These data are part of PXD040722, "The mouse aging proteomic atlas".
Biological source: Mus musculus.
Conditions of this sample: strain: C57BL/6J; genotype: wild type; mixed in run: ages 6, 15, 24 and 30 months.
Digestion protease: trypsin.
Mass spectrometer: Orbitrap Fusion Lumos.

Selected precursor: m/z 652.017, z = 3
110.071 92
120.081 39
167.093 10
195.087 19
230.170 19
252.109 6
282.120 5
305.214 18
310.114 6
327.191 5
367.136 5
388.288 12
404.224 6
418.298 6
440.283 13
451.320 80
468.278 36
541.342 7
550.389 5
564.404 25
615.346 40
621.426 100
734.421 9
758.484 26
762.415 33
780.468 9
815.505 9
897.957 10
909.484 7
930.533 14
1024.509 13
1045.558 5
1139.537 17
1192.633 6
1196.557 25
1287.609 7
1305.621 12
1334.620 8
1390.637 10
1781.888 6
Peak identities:
mz,ion
110.071,immonium H
120.081,immonium F
167.093,int(GH-CO)
195.087,int(GH)
252.109,int(GHG)
305.214,intact tag
310.114,int(DGH)
367.136,int(DGHG)
440.283,a1
451.320,y1
468.278,b1
564.404,y2
615.346,b2
621.426,y3
734.421,a3
758.484,y4
762.415,b3
815.505,y5
909.484,b4
930.533,y6
1024.509,b5
1045.558,y7
1139.537,b6
1192.633,y8
1196.557,b7
1390.637,b9
Matches:
#1 [TMTpro]-YFFFDDGHGLK[TMTpro] (almost certain)
Modified residues: a TMTpro tag on the N-terminus and a TMTpro tag on K11; Chemical formula: C82[13C]14H134N16[15N]4O23; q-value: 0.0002; Protein: Adipocyte-related X-chromosome expressed sequence 1 (Arxes1, C0HK79); Residues: 127-137; Taxon: Mus musculus; Residues the ladder does not order: none